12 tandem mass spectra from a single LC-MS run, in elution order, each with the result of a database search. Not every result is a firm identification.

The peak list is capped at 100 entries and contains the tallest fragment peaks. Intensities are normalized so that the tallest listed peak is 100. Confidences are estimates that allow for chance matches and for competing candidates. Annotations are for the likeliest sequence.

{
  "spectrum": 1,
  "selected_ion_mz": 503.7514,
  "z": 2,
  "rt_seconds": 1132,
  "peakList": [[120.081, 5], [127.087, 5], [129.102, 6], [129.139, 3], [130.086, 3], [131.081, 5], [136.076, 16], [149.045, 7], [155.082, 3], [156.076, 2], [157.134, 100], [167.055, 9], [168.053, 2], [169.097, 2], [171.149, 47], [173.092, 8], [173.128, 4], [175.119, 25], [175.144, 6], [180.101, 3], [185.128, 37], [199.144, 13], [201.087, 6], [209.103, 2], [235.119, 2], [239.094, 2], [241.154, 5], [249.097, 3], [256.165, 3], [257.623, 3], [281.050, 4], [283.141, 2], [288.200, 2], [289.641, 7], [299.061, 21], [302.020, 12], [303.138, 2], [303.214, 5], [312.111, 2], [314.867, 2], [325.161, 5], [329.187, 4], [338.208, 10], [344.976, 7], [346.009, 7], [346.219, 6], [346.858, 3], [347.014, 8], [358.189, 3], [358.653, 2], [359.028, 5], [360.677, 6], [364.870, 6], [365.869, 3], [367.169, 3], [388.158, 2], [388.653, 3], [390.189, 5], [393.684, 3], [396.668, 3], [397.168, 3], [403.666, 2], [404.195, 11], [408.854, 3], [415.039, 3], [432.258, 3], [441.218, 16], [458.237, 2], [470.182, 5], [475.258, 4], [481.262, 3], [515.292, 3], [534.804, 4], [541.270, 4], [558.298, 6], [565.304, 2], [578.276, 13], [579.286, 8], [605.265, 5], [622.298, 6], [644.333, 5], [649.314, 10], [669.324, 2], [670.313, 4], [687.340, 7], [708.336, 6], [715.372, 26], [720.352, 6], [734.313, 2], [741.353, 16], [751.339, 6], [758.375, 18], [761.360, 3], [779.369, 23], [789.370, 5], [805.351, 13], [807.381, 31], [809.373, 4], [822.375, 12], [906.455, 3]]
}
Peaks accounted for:
  157.134 a2
  175.119 y1
  185.128 b2
  256.165 b3
  303.138 y4-NH3^2+
  346.219 y2
  367.169 y5-H2O^2+
  458.237 y3-NH3
  475.258 y3
  558.298 y4-CH4SO
  605.265 y4-NH3
  622.298 y4
  687.340 y5-CH4SO
  734.313 y5-NH3
  751.339 y5
  758.375 y6-CH4SO
  805.351 y6-NH3
  822.375 y6
Sequence: AIAEM(ox)EK(carb)R
Posterior probability: 90%
Precursor mass error: -3.1 ppm | Bonds covered: 6 of 7 | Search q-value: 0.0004 | From protein: Phosphoenolpyruvate carboxylase (ppc, A0A918Q298)

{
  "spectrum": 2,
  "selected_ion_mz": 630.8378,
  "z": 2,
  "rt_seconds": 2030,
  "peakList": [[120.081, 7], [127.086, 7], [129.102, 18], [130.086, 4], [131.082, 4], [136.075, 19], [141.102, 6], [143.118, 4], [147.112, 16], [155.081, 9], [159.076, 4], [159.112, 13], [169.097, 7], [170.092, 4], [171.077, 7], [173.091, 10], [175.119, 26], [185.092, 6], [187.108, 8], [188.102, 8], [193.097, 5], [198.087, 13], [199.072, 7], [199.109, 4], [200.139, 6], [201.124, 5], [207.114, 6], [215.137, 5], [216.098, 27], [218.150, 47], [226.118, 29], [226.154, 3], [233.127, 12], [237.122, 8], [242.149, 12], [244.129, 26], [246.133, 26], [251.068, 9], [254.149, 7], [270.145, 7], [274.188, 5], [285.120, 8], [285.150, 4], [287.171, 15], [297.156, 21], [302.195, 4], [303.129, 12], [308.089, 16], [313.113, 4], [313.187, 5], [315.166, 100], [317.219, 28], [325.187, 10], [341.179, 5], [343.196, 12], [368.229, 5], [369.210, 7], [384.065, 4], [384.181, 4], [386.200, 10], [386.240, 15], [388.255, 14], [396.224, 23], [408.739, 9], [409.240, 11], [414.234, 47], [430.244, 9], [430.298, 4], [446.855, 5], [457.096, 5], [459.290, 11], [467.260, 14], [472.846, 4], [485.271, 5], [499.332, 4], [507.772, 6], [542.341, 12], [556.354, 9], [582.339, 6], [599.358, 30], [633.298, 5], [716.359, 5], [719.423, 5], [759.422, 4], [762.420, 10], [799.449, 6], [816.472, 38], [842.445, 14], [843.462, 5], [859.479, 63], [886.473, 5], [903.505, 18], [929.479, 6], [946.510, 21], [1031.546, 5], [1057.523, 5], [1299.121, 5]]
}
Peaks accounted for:
  136.075 imm Y
  159.112 a2
  169.097 b2-H2O
  175.119 y1
  187.108 b2
  274.188 y2
  285.120 int SQS-H2O
  287.171 a3
  297.156 b3-H2O
  303.129 int SQS
  315.166 b3
  368.229 int PK(carb)V
  430.244 y7^2+
  542.341 y4
  582.339 y5-NH3
  599.358 y5
  762.420 y6
  842.445 y7-NH3
  859.479 y7
  929.479 y8-NH3
  946.510 y8
Sequence: VSQSPYGPK(carb)VR
Posterior probability: 85%
Runners-up: none of these, probability 15%
Precursor mass error: -0.9 ppm | Bonds covered: 8 of 10 | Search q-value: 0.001 | From protein: D-amino-acid dehydrogenase (dadA, A0A918Q395)

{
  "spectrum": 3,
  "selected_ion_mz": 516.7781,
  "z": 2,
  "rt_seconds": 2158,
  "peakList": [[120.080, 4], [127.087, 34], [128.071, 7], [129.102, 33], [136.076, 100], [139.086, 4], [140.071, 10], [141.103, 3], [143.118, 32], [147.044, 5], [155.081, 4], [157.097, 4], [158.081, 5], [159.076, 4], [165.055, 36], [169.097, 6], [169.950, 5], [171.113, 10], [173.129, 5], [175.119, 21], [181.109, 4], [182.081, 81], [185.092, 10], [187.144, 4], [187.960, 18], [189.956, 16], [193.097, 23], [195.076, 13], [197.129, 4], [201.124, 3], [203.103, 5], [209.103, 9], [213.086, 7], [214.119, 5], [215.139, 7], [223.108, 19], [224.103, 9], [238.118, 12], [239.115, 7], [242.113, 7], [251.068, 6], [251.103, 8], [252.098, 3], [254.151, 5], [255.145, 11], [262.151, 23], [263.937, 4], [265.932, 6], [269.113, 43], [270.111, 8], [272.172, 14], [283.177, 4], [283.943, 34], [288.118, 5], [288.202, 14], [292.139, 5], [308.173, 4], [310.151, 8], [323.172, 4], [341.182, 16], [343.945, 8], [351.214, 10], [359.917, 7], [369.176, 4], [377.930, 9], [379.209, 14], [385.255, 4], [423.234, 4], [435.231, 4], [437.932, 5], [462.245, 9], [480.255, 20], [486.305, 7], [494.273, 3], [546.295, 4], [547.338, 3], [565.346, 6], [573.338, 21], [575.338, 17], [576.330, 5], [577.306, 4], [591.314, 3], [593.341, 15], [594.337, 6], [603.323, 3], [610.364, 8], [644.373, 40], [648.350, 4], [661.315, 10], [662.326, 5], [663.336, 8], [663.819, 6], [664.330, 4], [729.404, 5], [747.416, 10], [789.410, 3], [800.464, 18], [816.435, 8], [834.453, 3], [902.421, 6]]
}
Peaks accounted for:
  175.119 y1
  203.103 a2
  213.086 b2-H2O
  255.145 y2-NH3
  270.111 b3-H2O
  272.172 y2
  288.118 b3
  369.176 b4-H2O
  385.255 y3
  486.305 y4
  573.338 y5
  644.373 y6
  800.464 y8
Sequence: ETGVASTLPR at M+2
Posterior probability: 90%
Bonds covered: 8 of 9 | From protein: Ras GTPase-activating-like protein IQGAP1 (PTSG_00372, F2TWA6)

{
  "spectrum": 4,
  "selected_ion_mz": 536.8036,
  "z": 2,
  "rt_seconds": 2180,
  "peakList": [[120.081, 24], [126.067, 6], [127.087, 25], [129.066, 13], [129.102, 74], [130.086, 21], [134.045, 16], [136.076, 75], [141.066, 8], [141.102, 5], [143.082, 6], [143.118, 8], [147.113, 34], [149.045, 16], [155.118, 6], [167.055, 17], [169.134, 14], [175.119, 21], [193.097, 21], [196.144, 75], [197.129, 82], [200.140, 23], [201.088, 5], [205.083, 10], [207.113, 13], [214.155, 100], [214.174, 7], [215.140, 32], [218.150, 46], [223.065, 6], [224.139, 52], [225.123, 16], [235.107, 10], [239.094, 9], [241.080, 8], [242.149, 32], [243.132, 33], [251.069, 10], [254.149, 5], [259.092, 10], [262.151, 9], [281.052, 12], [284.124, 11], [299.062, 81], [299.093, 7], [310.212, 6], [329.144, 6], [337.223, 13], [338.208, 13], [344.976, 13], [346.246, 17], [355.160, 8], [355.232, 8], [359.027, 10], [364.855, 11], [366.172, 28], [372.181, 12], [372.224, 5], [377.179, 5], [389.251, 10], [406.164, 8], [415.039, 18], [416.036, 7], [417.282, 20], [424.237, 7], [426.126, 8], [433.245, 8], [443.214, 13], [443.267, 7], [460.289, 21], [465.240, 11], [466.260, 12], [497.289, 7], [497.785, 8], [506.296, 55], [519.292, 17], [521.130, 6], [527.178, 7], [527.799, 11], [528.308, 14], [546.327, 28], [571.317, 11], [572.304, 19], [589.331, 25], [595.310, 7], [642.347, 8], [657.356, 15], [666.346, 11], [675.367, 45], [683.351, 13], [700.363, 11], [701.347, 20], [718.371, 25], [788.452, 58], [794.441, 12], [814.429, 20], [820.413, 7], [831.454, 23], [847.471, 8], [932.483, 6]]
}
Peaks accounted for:
  129.102 y1-H2O
  130.086 y1-NH3
  147.113 y1
  200.140 y2-H2O
  214.155 a2
  218.150 y2
  224.139 b2-H2O
  225.123 b2-NH3
  242.149 b2
  337.223 b3-H2O
  338.208 b3-NH3
  355.232 b3
  372.224 y3-NH3
  389.251 y3
  443.214 int LEEA
  443.267 y4-NH3
  460.289 y4
  466.260 b4-H2O
  527.799 parent-H2O^2+
  571.317 y5-H2O
  572.304 y5-NH3
  589.331 y5
  595.310 b5-H2O
  666.346 b6-H2O
  700.363 y6-H2O
  701.347 y6-NH3
  718.371 y6
  814.429 y7-NH3
  831.454 y7
Sequence: QLLEEAK(carb)AK
Posterior probability: 90%
Precursor mass error: +0.2 ppm | Bonds covered: 7 of 8 | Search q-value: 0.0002 | From protein: Bifunctional aspartate kinase/homoserine dehydrogenase I (GCM10007049_22320, A0A918UQS6)

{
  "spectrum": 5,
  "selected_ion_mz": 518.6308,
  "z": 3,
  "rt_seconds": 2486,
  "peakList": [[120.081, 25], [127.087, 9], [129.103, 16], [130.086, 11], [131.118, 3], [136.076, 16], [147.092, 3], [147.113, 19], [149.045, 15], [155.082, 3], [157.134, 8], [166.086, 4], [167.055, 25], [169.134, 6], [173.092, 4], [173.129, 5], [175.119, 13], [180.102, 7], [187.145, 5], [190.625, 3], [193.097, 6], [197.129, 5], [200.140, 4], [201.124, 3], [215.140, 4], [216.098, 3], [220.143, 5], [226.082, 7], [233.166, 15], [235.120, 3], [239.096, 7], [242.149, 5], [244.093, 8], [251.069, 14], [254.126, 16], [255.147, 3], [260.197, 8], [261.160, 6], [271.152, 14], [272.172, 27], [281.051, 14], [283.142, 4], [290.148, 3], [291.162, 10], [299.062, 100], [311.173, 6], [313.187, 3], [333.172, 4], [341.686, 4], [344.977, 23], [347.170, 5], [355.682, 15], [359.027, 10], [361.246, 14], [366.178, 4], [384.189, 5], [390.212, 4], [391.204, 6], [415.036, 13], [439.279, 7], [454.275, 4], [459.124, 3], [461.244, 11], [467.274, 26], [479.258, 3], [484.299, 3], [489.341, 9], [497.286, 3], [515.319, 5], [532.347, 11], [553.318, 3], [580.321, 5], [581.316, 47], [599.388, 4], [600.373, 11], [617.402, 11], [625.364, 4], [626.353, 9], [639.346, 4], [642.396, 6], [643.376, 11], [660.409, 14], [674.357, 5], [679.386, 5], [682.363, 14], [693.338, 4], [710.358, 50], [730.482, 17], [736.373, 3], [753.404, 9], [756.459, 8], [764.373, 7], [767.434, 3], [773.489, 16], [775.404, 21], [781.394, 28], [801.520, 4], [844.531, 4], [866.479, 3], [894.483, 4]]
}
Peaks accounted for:
  129.103 y1-H2O
  130.086 y1-NH3
  147.113 y1
  254.126 b2-NH3
  260.197 y2
  271.152 b2
  291.162 b5^2+
  311.173 int PVN
  313.187 int ALQ
  347.170 b6-NH3^2+
  355.682 b6^2+
  361.246 y3
  391.204 b7^2+
  439.279 a4
  467.274 b4
  515.319 y4-NH3
  532.347 y4
  553.318 a5
  581.316 b5
  642.396 y5-H2O
  643.376 y5-NH3
  660.409 y5
  682.363 a6
  693.338 b6-NH3
  710.358 b6
  753.404 a7
  756.459 y6-NH3
  764.373 b7-NH3
  773.489 y6
  781.394 b7
  844.531 y7
  894.483 b8
Sequence: NRPVNEALQK(carb)TLK
Posterior probability: 90%
Precursor mass error: +1.3 ppm | Bonds covered: 10 of 12 | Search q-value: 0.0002 | From protein: 3-hydroxyacyl-CoA dehydrogenase (GCM10007049_11080, A0A918PRJ7)

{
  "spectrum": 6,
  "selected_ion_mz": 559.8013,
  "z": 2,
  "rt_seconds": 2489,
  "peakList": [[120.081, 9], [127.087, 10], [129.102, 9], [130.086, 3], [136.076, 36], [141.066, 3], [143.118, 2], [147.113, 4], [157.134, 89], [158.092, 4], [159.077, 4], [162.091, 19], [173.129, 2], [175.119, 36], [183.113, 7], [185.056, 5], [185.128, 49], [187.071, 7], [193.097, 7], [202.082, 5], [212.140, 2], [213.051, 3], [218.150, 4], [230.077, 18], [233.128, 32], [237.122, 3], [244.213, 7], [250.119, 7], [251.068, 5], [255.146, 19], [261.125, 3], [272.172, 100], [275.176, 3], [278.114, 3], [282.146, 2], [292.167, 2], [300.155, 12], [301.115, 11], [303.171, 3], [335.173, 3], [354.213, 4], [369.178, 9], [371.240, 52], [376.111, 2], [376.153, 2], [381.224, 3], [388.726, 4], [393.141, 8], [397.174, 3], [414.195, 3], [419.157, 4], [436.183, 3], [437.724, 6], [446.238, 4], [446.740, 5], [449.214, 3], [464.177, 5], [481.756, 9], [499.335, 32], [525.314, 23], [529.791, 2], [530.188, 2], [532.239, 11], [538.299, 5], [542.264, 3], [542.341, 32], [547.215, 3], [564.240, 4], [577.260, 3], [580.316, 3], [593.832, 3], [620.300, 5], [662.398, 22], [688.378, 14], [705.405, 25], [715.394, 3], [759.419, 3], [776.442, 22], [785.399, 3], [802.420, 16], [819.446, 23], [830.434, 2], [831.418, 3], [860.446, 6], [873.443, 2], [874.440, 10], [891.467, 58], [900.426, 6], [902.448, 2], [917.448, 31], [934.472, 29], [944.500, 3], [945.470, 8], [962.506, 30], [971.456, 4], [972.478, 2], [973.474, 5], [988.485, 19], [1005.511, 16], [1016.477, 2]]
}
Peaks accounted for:
  136.076 imm Y
  157.134 a2
  158.092 y1-NH3
  159.077 int AD-CO
  175.119 y1
  185.128 b2
  187.071 int AD
  202.082 int DN-CO
  230.077 int DN
  250.119 int NY-CO
  255.146 y2-NH3
  272.172 y2
  278.114 int NY
  282.146 b3-H2O
  300.155 b3
  301.115 int ADN
  335.173 int YK(carb)
  354.213 y3-NH3
  371.240 y3
  393.141 int DNY
  397.174 b4-NH3
  414.195 b4
  449.214 int NYK(carb)
  464.177 int ADNY
  525.314 y4-NH3
  542.341 y4
  564.240 int DNYK(carb)
  577.260 b5
  688.378 y5-NH3
  705.405 y5
  802.420 y6-NH3
  819.446 y6
  917.448 y7-NH3
  934.472 y7
  988.485 y8-NH3
  1005.511 y8
Sequence: LADNYK(carb)VPR
Posterior probability: 90%
Precursor mass error: +0.0 ppm | Bonds covered: 8 of 8 | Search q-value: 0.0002 | From protein: Elongation factor G (fusA, A0A918Q9Z0)

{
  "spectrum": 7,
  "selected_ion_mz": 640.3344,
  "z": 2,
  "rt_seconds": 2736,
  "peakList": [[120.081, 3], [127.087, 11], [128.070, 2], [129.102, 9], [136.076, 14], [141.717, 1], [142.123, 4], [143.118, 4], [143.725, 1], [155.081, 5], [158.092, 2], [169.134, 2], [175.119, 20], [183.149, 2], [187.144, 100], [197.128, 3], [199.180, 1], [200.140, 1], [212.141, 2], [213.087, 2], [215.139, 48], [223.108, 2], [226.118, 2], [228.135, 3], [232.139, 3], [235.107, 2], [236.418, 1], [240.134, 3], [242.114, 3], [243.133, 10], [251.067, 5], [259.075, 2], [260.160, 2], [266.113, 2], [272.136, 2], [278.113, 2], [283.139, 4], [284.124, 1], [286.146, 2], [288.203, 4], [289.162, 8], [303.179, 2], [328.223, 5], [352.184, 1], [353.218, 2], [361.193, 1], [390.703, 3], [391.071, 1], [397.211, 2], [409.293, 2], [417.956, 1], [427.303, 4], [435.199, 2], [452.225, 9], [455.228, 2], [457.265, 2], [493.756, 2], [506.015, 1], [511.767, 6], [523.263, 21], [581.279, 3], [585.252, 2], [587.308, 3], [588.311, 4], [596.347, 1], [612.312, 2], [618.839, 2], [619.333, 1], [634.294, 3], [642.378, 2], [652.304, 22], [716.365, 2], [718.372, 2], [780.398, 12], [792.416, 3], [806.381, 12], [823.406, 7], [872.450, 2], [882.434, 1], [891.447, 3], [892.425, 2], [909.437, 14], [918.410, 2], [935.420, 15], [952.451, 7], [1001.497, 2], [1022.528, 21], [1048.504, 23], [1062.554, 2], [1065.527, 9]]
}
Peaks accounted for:
  136.076 imm Y
  158.092 y1-NH3
  175.119 y1
  187.144 a2
  197.128 b2-H2O
  215.139 b2
  235.107 int AY
  243.133 int LE
  272.136 y2-NH3
  278.113 int YN
  289.162 y2
  328.223 b3
  435.199 y3-NH3
  452.225 y3
  457.265 b4
  523.263 y4
  634.294 y5-H2O
  652.304 y5
  806.381 y6-NH3
  823.406 y6
  935.420 y7-NH3
  952.451 y7
  1048.504 y8-NH3
  1065.527 y8
Sequence: TILEK(carb)EAYNR
Posterior probability: 85%
Runners-up: none of these, probability 15%
Precursor mass error: -2.0 ppm | Bonds covered: 8 of 9 | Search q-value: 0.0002 | From protein: Ribonuclease R (rnr, A0A918PU00)

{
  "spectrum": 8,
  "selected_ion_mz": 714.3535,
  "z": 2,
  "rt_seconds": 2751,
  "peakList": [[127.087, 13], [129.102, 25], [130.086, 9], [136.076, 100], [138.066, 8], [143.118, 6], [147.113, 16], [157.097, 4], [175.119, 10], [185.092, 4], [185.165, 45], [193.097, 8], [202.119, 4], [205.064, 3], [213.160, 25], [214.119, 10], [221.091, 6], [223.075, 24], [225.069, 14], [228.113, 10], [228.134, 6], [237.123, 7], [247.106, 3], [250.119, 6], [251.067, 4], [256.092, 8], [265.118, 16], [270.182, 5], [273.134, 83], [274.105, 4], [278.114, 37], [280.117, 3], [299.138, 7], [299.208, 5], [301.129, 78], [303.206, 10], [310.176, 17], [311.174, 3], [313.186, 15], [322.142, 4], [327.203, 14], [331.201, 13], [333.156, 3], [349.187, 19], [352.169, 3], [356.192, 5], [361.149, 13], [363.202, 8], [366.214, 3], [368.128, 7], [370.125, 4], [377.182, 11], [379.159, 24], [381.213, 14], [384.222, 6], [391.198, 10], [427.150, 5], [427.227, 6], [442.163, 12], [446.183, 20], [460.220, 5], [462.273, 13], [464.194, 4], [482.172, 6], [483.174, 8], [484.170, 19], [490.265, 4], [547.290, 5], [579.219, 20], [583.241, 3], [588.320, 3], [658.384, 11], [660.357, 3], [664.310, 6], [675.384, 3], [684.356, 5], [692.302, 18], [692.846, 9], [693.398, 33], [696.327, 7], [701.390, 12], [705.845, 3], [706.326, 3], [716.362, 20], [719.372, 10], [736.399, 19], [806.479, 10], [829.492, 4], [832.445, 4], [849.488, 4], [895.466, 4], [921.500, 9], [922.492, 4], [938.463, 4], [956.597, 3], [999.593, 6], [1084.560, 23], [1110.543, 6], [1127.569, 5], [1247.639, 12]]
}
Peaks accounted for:
  129.102 y1-H2O
  130.086 y1-NH3
  136.076 imm Y
  147.113 y1
  273.134 a2
  301.129 b2
  310.176 y2
  311.174 y5-H2O^2+
  356.192 int PSK(carb)
  363.202 y3-H2O
  381.213 y3
  427.227 int PSK(carb)A
  442.163 int YYD
  446.183 b3-H2O
  464.194 b3
  579.219 b4
  664.310 a5
  692.302 b5
  719.372 y6-NH3
  736.399 y6
  849.488 y7
  1110.543 y9-NH3
  1127.569 y9
Sequence: HYYDIPSK(carb)AYK
Posterior probability: 90%
Precursor mass error: +3.0 ppm | Bonds covered: 7 of 10 | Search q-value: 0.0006 | From protein: 3-hydroxyacyl-CoA dehydrogenase (GCM10007049_11080, A0A918PRJ7)

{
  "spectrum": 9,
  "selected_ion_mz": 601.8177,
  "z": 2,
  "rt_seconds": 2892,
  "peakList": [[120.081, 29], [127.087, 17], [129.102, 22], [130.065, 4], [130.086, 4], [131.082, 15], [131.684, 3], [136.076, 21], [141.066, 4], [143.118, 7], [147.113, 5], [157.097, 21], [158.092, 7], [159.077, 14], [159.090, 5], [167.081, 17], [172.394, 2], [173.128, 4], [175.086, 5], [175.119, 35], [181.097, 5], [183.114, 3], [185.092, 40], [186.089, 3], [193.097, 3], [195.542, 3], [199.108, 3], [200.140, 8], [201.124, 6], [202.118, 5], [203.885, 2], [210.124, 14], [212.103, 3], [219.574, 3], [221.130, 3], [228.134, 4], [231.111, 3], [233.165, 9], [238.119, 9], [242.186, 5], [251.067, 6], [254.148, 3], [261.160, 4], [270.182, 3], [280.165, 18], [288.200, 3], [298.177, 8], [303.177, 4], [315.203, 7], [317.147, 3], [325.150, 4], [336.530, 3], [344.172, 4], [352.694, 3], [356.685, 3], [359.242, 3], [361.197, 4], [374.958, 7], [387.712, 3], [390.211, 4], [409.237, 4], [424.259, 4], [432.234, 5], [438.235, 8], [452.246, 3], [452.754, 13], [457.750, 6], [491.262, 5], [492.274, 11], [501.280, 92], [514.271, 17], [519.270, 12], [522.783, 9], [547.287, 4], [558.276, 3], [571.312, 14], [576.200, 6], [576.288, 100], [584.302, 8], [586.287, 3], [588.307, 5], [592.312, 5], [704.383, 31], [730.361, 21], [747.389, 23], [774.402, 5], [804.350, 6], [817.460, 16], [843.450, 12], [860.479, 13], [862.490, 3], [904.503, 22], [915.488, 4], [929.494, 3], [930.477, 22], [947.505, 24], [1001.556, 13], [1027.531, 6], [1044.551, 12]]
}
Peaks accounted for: nothing assigned
Sequence: no peptide assigned

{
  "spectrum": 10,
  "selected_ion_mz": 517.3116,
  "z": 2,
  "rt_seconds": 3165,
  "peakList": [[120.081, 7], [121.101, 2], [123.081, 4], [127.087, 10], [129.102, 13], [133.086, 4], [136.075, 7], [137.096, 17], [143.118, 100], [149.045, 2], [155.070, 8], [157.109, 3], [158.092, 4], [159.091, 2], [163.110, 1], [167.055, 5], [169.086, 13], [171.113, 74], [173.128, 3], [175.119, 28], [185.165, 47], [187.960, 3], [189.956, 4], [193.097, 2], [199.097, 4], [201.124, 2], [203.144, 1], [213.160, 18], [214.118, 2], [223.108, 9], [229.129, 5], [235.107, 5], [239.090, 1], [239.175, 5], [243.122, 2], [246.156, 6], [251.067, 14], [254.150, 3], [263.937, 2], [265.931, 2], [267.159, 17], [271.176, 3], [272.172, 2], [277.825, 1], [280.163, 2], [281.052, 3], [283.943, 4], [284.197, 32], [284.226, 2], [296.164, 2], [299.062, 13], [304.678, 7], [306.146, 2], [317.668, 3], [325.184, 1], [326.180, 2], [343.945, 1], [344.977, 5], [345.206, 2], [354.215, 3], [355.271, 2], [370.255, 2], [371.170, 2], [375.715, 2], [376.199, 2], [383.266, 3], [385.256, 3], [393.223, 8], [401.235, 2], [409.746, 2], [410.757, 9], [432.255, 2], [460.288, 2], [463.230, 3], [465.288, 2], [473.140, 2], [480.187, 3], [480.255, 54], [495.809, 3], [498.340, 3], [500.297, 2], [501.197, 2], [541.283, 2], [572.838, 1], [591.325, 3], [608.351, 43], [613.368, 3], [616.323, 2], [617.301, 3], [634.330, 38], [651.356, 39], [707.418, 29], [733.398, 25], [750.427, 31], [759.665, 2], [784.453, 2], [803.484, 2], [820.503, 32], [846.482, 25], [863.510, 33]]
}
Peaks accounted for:
  120.081 imm F
  143.118 a2
  157.109 y1-H2O
  158.092 y1-NH3
  171.113 b2
  175.119 y1
  185.165 int VL-CO
  213.160 int VL
  229.129 y2-NH3
  235.107 int SF
  246.156 y2
  271.176 int VK(carb)
  284.197 b3
  306.146 int SFA
  317.668 y5-NH3^2+
  326.180 y5^2+
  355.271 a4
  375.715 y6^2+
  376.199 y3-NH3
  383.266 b4
  393.223 y3
  432.255 y7^2+
  463.230 y4-NH3
  480.255 y4
  634.330 y5-NH3
  651.356 y5
  733.398 y6-NH3
  750.427 y6
  846.482 y7-NH3
  863.510 y7
Sequence: AVLVK(carb)SFAR
Posterior probability: 90%
Precursor mass error: +0.6 ppm | Bonds covered: 7 of 8 | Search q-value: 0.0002

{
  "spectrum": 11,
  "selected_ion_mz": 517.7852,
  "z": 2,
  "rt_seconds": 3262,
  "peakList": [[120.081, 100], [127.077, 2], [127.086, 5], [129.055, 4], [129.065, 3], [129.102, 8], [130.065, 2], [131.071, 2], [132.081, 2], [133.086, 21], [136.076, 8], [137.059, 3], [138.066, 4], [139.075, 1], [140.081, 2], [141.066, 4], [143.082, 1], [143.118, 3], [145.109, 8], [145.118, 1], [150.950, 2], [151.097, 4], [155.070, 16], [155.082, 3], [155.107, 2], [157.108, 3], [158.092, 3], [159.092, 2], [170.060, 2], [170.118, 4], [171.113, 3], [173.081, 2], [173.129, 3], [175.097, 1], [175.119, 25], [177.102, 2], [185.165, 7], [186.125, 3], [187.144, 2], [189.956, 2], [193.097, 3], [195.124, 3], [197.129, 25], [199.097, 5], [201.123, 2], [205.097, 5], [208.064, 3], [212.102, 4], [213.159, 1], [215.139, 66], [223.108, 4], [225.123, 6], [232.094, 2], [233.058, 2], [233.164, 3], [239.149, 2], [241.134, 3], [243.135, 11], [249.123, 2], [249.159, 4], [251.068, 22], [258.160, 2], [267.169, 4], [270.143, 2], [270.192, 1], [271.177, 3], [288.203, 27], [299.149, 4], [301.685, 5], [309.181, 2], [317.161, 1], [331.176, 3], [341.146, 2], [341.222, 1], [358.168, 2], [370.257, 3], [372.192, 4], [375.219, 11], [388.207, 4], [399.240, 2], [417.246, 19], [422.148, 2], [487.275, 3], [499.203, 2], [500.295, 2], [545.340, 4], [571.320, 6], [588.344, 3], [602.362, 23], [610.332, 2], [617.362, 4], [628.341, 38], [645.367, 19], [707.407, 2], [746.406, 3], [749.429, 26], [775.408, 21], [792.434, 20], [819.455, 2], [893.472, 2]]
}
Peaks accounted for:
  120.081 imm F
  157.108 y1-H2O
  158.092 y1-NH3
  175.119 y1
  177.102 int FG-CO
  205.097 int FG
  215.139 a2
  225.123 b2-H2O
  243.135 b2
  270.192 y2-H2O
  271.177 y2-NH3
  288.203 y2
  372.192 b3-H2O
  388.207 y6-NH3^2+
  417.246 y3
  571.320 y4-NH3
  588.344 y4
  628.341 y5-NH3
  645.367 y5
  775.408 y6-NH3
  792.434 y6
Sequence: ELFGK(carb)EIR
Posterior probability: 90%
Precursor mass error: +0.2 ppm | Bonds covered: 6 of 7 | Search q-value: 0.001 | From protein: RNA-directed DNA polymerase (GCM10007049_31290, A0A918Q6C6)

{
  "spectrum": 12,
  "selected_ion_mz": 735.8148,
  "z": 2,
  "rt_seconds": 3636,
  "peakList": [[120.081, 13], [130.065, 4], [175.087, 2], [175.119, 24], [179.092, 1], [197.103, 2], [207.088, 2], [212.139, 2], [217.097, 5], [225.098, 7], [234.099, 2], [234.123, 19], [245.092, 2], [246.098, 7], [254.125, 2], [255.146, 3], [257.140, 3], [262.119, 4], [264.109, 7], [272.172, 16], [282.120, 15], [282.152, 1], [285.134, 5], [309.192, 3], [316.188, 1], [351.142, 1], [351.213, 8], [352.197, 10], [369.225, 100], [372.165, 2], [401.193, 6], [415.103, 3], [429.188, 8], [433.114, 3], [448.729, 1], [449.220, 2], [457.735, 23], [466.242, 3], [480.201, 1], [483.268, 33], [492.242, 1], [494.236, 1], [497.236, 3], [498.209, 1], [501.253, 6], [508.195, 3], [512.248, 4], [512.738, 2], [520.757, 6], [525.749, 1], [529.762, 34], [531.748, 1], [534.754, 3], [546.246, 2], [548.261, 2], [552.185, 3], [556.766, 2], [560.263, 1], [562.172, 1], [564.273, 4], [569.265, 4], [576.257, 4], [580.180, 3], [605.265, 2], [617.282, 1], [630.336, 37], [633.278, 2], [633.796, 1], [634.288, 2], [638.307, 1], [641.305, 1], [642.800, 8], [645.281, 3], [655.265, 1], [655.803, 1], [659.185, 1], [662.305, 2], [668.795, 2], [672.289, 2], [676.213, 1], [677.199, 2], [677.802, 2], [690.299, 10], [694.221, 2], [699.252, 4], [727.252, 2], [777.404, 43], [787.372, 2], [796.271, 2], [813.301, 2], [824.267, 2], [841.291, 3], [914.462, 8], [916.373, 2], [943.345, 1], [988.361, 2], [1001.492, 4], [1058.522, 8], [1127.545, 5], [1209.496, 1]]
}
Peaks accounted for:
  120.081 imm F
  175.119 y1
  197.103 int SH-CO
  207.088 int SH-H2O
  225.098 int SH
  234.123 a2
  245.092 b2-NH3
  255.146 y2-NH3
  257.140 int HF-CO
  262.119 b2
  264.109 int GSH-H2O
  272.172 y2
  282.120 int GSH
  285.134 int HF
  351.213 y3-H2O
  352.197 y3-NH3
  369.225 y3
  372.165 int SHF
  429.188 int GSHF
  433.114 int C[+47.9847]GSH
  449.220 y7-NH3^2+
  457.735 y7^2+
  466.242 y4-NH3
  483.268 y4
  492.242 y8-H2O^2+
  501.253 y8^2+
  520.757 y9-H2O^2+
  529.762 y9^2+
  546.246 int HFFN
  605.265 y10^2+
  630.336 y5
  676.213 b6-H2O
  677.199 b6-NH3
  694.221 b6
  777.404 y6
  813.301 a7
  824.267 b7-NH3
  841.291 b7
  914.462 y7
  988.361 b8
  1001.492 y8
  1058.522 y9
Sequence: NFC[+47.9847]GSHFFNPPR
Posterior probability: 40%
Runners-up: none of these, probability 60%

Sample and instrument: Photoaffinity probe (7.5 µM) labelling with UV crosslinking, then click chemistry to biotin-TAMRA. Streptavidin enrichment with on-bead trypsin/Lys-C digestion, or in-gel digestion. Nano-LC on a 50 cm C18 column, DDA on Q Exactive Plus/HF. Proteins were digested with trypsin.